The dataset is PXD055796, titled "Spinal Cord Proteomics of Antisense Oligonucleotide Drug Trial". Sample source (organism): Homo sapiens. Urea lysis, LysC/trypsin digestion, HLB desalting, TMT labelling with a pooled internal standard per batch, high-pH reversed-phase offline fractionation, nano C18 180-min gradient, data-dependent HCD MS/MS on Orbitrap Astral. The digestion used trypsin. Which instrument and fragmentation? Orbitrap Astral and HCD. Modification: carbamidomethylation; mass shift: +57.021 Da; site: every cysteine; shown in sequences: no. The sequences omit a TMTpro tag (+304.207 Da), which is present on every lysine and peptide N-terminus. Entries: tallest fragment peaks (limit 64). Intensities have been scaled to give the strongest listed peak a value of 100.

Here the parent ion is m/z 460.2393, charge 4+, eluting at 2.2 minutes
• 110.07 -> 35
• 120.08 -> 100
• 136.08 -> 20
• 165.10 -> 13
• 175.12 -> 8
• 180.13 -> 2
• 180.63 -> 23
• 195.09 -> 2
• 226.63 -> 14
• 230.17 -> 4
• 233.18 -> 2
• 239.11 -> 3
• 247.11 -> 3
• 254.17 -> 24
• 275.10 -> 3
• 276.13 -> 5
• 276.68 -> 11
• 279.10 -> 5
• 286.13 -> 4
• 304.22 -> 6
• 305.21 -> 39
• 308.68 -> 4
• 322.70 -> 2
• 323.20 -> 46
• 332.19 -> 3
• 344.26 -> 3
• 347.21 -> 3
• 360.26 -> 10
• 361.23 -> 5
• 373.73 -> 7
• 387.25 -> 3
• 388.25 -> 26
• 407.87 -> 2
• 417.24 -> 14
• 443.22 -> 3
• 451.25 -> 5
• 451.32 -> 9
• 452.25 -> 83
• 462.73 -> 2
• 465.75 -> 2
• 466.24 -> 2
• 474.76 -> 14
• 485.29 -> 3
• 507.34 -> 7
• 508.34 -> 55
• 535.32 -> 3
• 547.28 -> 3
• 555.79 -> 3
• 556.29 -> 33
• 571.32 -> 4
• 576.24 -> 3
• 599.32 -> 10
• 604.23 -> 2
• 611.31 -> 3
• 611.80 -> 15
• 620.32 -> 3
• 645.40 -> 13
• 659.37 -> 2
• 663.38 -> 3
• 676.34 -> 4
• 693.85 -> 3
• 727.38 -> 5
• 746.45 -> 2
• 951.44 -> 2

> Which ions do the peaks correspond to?
451.32 (y1+), 508.34 (y2+), 645.40 (y3+), 323.20 (y3++), 746.45 (y4+), 373.73 (y4++), 417.24 (y5++), 474.76 (y6++), 556.29 (y7++), 620.32 (y8++), 693.85 (y9++), 452.25 (b1+), 599.32 (b2+), 727.38 (b3+), 465.75 (y6-H2O++), 466.24 (y6-NH3++), 547.28 (y7-H2O++), 611.31 (y8-H2O++), 611.80 (y8-NH3++), 535.32 (b2-CH4SO+), 663.38 (b3-CH4SO+), 571.32 (a2+), 195.09 (internal HG), 239.11 (internal TH), 276.13 (internal FQ), 279.10 (internal YD), 110.07 (immonium H), 120.08 (immonium F), 136.08 (immonium Y), 305.21 (cleaved tag)

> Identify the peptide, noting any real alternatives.
M(ox)FQYDSTHGK
Estimated probability: 99%

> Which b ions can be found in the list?
b1, b2 and b3.

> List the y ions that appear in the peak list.
y1, y2, y3, y4, y5, y6, y7, y8 and y9.

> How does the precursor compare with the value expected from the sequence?
The calculated m/z equals 460.2404; accordingly, the error equals -2.4 ppm.

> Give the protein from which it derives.
Glyceraldehyde-3-phosphate dehydrogenase (GAPDH, P04406), residues 46 to 55.